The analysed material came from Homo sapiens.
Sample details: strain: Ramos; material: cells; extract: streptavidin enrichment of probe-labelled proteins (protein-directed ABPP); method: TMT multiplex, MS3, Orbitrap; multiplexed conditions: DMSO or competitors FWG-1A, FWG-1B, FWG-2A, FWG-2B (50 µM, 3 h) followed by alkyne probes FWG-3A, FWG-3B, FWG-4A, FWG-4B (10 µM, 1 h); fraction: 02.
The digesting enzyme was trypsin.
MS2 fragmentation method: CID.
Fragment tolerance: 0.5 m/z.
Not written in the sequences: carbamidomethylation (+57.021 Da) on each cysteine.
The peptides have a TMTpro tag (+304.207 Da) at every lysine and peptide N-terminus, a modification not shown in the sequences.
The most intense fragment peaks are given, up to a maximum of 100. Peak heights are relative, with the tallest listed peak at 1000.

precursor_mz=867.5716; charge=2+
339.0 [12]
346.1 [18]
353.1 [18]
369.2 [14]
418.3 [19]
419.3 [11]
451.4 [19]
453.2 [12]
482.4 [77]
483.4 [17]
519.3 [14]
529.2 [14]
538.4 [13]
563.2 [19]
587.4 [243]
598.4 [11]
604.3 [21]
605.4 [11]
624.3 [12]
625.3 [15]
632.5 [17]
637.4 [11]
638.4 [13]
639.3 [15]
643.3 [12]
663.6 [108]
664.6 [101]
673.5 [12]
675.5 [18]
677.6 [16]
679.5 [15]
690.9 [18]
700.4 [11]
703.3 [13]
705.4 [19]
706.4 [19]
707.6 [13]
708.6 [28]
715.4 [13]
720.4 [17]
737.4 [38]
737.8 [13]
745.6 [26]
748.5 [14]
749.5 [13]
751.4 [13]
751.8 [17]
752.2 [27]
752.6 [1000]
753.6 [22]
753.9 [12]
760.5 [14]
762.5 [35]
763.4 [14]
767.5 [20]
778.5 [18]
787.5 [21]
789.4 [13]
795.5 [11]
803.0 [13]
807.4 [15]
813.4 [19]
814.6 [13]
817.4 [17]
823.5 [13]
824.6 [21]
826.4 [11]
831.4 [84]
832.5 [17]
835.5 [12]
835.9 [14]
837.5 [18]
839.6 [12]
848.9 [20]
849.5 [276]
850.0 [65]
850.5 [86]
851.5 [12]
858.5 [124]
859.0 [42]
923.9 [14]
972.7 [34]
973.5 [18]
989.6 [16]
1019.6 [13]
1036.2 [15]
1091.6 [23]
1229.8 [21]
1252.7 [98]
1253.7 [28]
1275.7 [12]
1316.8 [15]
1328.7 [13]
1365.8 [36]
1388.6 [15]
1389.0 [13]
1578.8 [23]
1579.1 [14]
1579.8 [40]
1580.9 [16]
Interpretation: LTLILNPLTK
Est. probability: 90%
Mods: only the fixed ones | Molecular formula: C69[13C]14H146N14[15N]4O20 | Calculated monoisotopic mass: 1733.1312 Da | Mass error: -1.5 ppm | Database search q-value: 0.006 | Organism: Homo sapiens
Identified fragments: 762.5 (y4), 604.3 (a3), 763.4 (y4 iso1)